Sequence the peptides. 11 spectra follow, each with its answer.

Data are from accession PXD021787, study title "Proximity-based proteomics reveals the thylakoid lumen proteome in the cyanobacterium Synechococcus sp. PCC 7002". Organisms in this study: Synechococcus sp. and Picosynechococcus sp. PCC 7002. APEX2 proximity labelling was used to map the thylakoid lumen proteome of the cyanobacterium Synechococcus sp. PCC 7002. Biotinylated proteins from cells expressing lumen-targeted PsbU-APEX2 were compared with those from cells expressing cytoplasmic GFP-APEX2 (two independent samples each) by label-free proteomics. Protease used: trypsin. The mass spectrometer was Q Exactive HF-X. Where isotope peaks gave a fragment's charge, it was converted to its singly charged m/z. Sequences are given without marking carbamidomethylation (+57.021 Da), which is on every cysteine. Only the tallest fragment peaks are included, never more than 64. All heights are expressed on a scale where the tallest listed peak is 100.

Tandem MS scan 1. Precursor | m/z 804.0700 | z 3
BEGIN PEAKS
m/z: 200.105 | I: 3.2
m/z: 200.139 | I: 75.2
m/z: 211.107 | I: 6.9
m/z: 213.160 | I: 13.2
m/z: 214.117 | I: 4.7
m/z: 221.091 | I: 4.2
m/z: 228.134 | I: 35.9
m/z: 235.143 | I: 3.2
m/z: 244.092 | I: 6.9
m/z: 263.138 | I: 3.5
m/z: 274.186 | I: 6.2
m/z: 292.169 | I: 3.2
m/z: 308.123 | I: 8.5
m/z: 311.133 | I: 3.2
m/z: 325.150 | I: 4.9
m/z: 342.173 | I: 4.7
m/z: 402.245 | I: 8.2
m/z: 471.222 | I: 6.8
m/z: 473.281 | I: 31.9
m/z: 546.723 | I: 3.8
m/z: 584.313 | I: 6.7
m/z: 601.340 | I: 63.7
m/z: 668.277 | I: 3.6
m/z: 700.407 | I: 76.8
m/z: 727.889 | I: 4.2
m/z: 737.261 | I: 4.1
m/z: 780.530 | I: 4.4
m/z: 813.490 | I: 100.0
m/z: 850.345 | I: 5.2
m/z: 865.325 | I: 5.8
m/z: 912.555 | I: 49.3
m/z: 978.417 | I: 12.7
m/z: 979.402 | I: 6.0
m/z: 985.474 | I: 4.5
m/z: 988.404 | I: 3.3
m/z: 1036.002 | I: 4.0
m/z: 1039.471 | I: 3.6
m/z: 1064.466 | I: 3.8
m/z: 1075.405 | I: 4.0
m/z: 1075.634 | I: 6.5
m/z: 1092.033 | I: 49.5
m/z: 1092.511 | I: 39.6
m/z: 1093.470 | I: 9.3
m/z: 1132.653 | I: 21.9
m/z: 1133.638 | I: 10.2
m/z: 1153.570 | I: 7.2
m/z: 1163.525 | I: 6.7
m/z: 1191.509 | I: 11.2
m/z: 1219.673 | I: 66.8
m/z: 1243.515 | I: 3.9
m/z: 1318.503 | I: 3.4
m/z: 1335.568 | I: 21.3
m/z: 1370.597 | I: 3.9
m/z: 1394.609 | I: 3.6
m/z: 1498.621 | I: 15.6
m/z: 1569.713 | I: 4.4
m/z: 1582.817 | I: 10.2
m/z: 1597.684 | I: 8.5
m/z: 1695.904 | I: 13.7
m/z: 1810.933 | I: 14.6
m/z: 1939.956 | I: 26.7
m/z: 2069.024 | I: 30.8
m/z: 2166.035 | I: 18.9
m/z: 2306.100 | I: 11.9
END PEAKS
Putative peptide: NLNEEDLQNVSGYVLVQAQVR with a sodium ion in place of a proton (+21.982 Da) (unlocalised) - 90%
Peak identities: a(2) at 200.14 | b(2)-NH3 at 211.11 | internal-VL at 213.16 | internal-NV at 214.12 | internal-GY at 221.09 | b(2) at 228.13 | internal-YV-CO at 235.14 | internal-NE at 244.09 | internal-YV at 263.14 | y(2) at 274.19 | internal-SGY at 308.12 | b(3)-NH3 at 325.15 | b(3) at 342.17 | y(3) at 402.25 | b(4) at 471.22 | y(4) at 473.28 | y(5)-NH3 at 584.31 | y(5) at 601.34 | y(6) at 700.41 | b(6) at 737.26 | y(7) at 813.49 | b(7) at 850.35 | y(8) at 912.56 | b(8) at 978.42 | b(9)-NH3 at 1075.41 | y(9) at 1075.63 | y(19)++ at 1092.03 | y(10) at 1132.65 | a(10) at 1163.53 | b(10) at 1191.51 | y(11) at 1219.67 | b(12) at 1335.57 | b(13) at 1498.62 | a(14) at 1569.71 | b(14) at 1597.68 | y(16) at 1810.93 | y(17) at 1939.96 | y(18) at 2069.02 | y(19)-NH3 at 2166.04

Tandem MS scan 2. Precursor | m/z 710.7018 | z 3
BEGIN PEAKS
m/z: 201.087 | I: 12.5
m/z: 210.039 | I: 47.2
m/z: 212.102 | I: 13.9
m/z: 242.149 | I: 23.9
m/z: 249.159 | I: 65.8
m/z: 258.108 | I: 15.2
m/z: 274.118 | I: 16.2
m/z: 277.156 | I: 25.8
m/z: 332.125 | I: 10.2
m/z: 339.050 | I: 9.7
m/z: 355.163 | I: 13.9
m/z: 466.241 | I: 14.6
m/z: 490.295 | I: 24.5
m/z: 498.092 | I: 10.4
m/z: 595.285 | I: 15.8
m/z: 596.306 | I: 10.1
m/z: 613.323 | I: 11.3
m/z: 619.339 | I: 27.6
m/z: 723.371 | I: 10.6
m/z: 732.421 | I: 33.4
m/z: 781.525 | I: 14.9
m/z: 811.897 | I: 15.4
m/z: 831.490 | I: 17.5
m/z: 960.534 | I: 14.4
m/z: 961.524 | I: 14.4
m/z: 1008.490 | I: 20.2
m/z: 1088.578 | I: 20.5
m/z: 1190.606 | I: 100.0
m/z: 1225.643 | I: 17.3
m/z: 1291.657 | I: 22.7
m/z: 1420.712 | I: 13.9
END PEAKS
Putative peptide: LGAEFEEKHQEVIETLTR isolated at M+1 - 99%
Peak identities: b(3) at 242.15 | internal-GAE at 258.11 | y(4) at 490.30 | y(10)++ at 613.32 | y(5) at 619.34 | y(6) at 732.42 | b(14)-NH3++ at 811.90 | y(7) at 831.49 | y(8) at 960.53 | y(17)++ at 1008.49 | y(9) at 1088.58 | y(10) at 1225.64

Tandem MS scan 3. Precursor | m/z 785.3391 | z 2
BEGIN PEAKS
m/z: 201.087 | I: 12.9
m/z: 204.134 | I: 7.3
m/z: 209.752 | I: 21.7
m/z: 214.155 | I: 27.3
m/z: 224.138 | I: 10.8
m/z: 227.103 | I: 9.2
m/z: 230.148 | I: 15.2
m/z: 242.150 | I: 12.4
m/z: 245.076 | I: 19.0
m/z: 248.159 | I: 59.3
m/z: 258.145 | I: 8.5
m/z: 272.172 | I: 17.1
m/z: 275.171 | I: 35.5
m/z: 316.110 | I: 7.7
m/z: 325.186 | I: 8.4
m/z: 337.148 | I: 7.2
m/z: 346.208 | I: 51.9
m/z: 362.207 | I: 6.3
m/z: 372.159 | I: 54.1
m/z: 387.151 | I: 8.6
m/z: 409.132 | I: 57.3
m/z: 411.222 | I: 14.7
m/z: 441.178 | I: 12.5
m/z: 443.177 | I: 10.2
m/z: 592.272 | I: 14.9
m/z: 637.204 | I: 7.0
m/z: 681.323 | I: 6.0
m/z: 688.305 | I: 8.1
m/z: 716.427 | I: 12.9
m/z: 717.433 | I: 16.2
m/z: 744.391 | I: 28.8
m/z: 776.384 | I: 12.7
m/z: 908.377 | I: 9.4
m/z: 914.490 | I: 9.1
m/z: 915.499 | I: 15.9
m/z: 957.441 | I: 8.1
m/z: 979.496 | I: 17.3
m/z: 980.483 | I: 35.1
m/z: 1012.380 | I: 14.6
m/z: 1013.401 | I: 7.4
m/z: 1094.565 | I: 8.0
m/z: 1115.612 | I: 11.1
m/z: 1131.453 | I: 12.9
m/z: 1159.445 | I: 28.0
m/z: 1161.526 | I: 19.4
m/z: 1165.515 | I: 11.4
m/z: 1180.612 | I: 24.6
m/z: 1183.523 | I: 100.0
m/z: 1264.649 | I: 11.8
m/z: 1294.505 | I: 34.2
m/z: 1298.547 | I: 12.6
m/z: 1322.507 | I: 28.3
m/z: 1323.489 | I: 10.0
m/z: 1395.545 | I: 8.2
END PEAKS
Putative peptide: AAEDPEFETFYTK with a sodium ion in place of a proton (+21.982 Da) (unlocalised) - 90%
Peak identities: y(2)-H2O at 230.15 | y(2) at 248.16 | internal-AED at 316.11 | b(4) at 387.15 | y(3) at 411.22 | y(9)++ at 592.27 | y(7) at 957.44 | b(9) at 1012.38 | a(10) at 1131.45 | b(10) at 1159.45 | y(9)-H2O at 1165.52 | y(9) at 1183.52 | y(10) at 1298.55 | b(11) at 1322.51

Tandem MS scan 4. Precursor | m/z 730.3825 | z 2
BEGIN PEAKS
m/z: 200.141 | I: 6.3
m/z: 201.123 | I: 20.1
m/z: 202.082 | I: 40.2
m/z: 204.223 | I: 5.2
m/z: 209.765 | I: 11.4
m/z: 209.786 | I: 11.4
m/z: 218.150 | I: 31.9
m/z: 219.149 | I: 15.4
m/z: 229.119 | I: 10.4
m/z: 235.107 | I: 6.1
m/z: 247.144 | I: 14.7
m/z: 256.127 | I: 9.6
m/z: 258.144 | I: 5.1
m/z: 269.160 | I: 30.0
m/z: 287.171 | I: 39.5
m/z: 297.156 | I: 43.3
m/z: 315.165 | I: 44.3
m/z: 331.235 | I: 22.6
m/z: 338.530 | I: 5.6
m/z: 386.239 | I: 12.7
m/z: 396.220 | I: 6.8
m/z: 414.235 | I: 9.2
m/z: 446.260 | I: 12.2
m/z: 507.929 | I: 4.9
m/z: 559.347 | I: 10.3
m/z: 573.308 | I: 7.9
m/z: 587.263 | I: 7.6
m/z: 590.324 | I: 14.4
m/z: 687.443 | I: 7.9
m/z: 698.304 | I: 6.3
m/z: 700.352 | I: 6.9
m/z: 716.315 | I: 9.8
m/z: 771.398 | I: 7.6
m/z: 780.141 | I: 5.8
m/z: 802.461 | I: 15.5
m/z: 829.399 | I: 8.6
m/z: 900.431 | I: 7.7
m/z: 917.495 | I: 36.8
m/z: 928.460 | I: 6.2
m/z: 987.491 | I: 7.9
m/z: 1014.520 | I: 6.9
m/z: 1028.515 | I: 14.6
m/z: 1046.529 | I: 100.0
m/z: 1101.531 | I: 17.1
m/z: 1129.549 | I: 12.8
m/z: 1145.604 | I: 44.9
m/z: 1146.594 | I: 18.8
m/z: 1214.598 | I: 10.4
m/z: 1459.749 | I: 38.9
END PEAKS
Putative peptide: GGSLVEDDKIDLAK - 99%
Peak identities: y(2)-H2O at 200.14 | y(2)-NH3 at 201.12 | b(3) at 202.08 | y(2) at 218.15 | internal-VE at 229.12 | internal-GSL at 258.14 | a(4) at 287.17 | b(4)-H2O at 297.16 | b(4) at 315.17 | y(3) at 331.24 | a(5) at 386.24 | b(5)-H2O at 396.22 | b(5) at 414.24 | y(4) at 446.26 | y(5) at 559.35 | y(10)++ at 573.31 | y(6) at 687.44 | y(7) at 802.46 | y(8) at 917.50 | b(10) at 1014.52 | y(9)-H2O at 1028.52 | y(9) at 1046.53 | b(11) at 1129.55 | y(10) at 1145.60

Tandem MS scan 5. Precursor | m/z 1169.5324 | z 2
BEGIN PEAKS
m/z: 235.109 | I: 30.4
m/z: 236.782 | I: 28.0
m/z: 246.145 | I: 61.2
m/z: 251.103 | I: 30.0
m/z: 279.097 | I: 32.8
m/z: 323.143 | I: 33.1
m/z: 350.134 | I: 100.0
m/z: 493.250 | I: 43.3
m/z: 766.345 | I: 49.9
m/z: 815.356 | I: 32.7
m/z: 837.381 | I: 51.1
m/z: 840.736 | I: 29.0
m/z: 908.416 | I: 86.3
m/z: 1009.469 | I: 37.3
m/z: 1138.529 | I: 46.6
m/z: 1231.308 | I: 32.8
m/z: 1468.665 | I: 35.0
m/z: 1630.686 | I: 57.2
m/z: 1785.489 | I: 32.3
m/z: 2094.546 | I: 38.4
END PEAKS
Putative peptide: ANHGLTGDAATETNNYIDYAIN - 90%
Peak identities: internal-YA at 235.11 | y(2) at 246.15 | internal-DY-CO at 251.10 | internal-DY at 279.10 | b(3) at 323.14 | internal-DYA at 350.13 | b(5) at 493.25 | b(8) at 766.35 | b(9) at 837.38 | b(10) at 908.42 | b(11) at 1009.47 | b(12) at 1138.53 | b(16) at 1630.69

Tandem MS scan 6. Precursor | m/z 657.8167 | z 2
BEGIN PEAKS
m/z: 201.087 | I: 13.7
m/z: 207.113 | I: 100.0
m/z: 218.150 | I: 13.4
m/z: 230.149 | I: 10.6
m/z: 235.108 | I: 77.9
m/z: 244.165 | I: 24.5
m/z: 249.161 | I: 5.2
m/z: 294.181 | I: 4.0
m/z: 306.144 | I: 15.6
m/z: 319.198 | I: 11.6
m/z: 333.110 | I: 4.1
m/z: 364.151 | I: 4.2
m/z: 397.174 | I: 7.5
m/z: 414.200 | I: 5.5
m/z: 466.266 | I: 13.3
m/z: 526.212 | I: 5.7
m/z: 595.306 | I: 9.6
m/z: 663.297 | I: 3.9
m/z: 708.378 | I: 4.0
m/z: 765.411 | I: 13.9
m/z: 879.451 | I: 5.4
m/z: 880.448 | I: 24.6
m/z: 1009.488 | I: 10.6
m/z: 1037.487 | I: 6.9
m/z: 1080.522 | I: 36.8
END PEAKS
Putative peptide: YAAEN[+0.9840]GLEFTKA - 98%
Peak identities: internal-AE at 201.09 | a(2) at 207.11 | y(2) at 218.15 | internal-TK at 230.15 | b(2) at 235.11 | b(3) at 306.14 | y(3) at 319.20 | y(4) at 466.27 | y(5) at 595.31 | y(7) at 765.41 | y(8) at 880.45 | y(9) at 1009.49 | y(10) at 1080.52

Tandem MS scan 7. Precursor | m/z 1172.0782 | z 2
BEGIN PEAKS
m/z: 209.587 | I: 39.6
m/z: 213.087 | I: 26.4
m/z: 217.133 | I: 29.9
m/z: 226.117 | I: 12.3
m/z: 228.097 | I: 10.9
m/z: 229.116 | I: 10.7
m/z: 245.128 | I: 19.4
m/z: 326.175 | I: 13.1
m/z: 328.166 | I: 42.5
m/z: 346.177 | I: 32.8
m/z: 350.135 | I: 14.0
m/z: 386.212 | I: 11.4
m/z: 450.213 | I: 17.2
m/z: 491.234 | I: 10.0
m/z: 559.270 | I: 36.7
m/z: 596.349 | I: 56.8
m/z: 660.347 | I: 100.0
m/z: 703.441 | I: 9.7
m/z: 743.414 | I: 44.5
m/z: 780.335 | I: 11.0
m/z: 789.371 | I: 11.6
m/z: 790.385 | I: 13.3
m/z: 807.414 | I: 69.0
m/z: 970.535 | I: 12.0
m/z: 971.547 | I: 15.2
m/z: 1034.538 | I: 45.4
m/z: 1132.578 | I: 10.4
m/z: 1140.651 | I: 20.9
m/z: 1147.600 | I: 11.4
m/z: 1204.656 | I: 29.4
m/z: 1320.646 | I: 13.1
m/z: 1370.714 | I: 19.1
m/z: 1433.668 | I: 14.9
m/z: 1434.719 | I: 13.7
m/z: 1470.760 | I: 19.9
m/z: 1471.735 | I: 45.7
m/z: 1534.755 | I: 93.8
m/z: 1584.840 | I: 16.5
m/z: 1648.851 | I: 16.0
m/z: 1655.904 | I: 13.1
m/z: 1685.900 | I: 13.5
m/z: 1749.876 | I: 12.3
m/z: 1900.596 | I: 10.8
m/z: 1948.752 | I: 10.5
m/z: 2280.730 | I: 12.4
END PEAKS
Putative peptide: GEYPFTITNDGINIFPLGAM[+15.9949]R isolated at M+1 - 85%
Peak identities: internal-PFT-H2O at 328.17 | internal-PFT at 346.18 | b(3) at 350.14 | y(4)-CH4SO at 386.21 | y(4) at 450.21 | y(6)-CH4SO at 596.35 | y(6) at 660.35 | y(7)-CH4SO at 743.41 | b(7)-H2O at 790.39 | y(7) at 807.41 | y(9) at 1034.54 | y(11)-CH4SO at 1140.65 | y(11) at 1204.66 | y(14)-CH4SO at 1470.76 | y(14) at 1534.76

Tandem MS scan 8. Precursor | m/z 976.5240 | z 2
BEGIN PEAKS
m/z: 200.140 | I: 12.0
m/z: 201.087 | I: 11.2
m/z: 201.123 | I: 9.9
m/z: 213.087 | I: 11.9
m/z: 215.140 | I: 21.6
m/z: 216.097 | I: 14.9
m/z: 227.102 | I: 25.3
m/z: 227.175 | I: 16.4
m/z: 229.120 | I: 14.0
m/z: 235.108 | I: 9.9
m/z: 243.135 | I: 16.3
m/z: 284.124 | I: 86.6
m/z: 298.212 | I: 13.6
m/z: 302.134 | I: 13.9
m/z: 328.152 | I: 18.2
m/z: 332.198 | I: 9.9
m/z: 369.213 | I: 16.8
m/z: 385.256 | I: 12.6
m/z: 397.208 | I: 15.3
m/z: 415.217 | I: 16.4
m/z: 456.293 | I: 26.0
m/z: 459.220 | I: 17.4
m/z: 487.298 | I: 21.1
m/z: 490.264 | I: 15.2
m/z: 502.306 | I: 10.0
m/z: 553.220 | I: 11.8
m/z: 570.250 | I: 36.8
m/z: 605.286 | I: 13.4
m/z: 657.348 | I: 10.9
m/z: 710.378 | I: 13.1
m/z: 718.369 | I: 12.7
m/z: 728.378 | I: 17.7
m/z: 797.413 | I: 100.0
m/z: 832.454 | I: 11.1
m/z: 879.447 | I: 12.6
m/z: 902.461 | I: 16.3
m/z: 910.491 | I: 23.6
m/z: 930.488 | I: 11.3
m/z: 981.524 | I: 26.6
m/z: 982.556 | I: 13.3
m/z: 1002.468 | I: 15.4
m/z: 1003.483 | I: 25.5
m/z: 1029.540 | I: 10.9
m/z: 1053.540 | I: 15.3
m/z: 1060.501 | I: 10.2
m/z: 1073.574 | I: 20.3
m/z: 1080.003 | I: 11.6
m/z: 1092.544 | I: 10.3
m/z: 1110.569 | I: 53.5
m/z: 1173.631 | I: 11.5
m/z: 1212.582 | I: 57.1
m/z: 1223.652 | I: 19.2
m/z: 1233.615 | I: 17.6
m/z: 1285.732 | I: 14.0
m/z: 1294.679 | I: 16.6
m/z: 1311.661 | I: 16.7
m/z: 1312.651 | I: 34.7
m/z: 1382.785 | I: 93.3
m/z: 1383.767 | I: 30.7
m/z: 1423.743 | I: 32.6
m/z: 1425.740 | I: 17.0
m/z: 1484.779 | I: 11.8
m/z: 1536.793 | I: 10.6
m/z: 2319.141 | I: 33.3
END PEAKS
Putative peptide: ATEIIEAIEALPEDAPLR isolated at M+1 - 98%
Peak identities: b(3)-H2O at 284.12 | b(3) at 302.13 | y(3) at 385.26 | b(4)-H2O at 397.21 | b(4) at 415.22 | y(4) at 456.29 | b(6) at 657.35 | b(7)-H2O at 710.38 | b(7) at 728.38 | y(7) at 797.41 | y(8) at 910.49 | y(9) at 981.52 | y(10) at 1110.57 | y(11) at 1223.65 | y(12) at 1294.68 | y(13) at 1423.74

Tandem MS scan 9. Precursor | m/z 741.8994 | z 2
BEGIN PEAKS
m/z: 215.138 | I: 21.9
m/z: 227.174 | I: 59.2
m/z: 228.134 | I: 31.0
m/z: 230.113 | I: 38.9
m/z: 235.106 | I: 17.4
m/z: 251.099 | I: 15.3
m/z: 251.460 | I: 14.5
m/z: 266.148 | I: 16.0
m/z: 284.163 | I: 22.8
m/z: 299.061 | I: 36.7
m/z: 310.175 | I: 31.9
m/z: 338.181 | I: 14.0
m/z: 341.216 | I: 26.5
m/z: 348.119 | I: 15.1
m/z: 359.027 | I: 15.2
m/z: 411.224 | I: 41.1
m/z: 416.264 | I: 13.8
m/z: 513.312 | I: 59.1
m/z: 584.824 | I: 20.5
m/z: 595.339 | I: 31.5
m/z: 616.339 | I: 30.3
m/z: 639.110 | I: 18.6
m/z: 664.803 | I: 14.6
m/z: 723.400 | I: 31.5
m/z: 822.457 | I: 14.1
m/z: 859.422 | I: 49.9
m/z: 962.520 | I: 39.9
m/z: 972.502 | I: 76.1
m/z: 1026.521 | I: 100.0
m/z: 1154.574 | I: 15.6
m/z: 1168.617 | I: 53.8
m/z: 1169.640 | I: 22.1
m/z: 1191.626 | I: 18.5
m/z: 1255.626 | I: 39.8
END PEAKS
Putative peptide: LLTQGM[+15.9949]VQALTYK isolated at M+1 - 90%
Peak identities: b(2) at 227.17 | y(2) at 310.18 | y(3) at 411.22 | y(5) at 595.34 | y(6) at 723.40 | y(7) at 822.46 | y(9)-CH4SO at 962.52 | y(9) at 1026.52 | y(10) at 1154.57 | y(11)-CH4SO at 1191.63 | y(11) at 1255.63

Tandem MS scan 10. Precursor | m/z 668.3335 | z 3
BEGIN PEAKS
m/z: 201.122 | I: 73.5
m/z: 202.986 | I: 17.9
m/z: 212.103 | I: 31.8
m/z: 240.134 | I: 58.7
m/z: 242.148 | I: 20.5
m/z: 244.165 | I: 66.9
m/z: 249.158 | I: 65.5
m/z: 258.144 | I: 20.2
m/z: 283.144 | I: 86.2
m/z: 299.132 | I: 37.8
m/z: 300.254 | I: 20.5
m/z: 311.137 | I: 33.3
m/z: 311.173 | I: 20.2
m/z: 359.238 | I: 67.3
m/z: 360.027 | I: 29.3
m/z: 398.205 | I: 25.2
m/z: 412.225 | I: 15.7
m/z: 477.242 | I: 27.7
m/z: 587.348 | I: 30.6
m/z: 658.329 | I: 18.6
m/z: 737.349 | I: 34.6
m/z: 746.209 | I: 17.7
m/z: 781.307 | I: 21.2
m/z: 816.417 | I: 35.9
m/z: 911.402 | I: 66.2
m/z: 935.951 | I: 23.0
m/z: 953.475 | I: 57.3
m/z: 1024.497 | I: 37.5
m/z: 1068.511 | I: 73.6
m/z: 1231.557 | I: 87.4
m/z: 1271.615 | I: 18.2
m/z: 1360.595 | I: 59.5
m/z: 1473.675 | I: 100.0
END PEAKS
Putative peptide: LSGATVLEYDHNDLDALR isolated at M+1 - 99%
Peak identities: b(2) at 201.12 | b(3)-H2O at 240.13 | b(3) at 258.14 | b(4)-H2O at 311.17 | y(3) at 359.24 | y(8)++ at 477.24 | y(5) at 587.35 | y(12)++ at 737.35 | y(7) at 816.42 | y(17)-H2O++ at 935.95 | y(8) at 953.48 | y(9) at 1068.51 | y(10) at 1231.56 | y(11) at 1360.60

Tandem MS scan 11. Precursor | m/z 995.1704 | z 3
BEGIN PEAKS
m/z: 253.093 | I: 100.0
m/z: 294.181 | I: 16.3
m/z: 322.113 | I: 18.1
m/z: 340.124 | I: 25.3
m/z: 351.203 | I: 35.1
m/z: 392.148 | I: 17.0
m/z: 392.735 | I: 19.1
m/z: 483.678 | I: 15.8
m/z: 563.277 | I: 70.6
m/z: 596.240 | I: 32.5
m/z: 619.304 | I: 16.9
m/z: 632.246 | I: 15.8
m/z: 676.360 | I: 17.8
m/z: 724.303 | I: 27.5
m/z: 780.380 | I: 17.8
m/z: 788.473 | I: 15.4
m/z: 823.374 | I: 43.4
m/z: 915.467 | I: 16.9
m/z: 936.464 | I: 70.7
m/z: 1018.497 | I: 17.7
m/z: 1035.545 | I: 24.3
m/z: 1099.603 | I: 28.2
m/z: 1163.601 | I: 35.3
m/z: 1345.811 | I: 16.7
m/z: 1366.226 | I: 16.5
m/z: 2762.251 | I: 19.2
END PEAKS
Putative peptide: DHSQQQVLGDGSKGGLNVGAVLM[+15.9949]LPDGFK - 90%
Peak identities: b(2) at 253.09 | y(2) at 294.18 | b(3)-H2O at 322.11 | b(3) at 340.12 | y(3) at 351.20 | y(5) at 563.28 | b(5) at 596.24 | y(6) at 676.36 | b(6) at 724.30 | b(7) at 823.37 | b(8) at 936.46 | y(9) at 1035.55 | y(11) at 1163.60 | y(27)++ at 1366.23